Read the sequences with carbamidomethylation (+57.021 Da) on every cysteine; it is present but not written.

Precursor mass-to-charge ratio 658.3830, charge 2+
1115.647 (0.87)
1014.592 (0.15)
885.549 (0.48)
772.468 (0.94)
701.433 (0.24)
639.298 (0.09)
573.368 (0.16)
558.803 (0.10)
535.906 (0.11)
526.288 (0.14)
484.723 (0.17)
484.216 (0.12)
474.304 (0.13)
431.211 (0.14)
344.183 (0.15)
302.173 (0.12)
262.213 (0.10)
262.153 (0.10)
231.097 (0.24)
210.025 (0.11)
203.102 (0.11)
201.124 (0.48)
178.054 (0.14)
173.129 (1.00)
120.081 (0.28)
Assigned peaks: 173.129 a2; 772.468 y7; 1115.647 y10; 885.549 y8; 201.124 b2; 231.097 int TE; 701.433 y6; 573.368 y5; 1014.592 y9; 344.183 int TEL; 431.211 b4; 526.288 b5-H2O; 474.304 y4; 302.173 b3; 203.102 int TE-CO; 262.153 y2
Candidate: TVTELAQVIVSR (99%)
Molecular formula: C57H102N16O19 | Calculated mass: 1314.7507 Da | Backbone bonds with an ion: 8 of 11 | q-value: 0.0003 | From protein: Cytokine-like nuclear factor N-PAC (GLYR1, Q49A26) | Protein's organism: Homo sapiens | Observed mass: 1314.751 Da | Termini: one end was not made by the enzyme | Order not fixed by the main ion series: T1-V2, I9-V10, S11-R12

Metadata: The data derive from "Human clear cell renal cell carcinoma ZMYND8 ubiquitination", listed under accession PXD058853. Source species: Homo sapiens. Recorded for this sample: strain: HEK293T; material: cell lysate immunoprecipitate; genotype: overexpression of tagged ZMYND8, ubiquitin and SPOP. Cleaved with trypsin. Mass spectrometer: LTQ Orbitrap Elite. Fragment m/z values are singly charged equivalents where a charge could be assigned, and as recorded otherwise.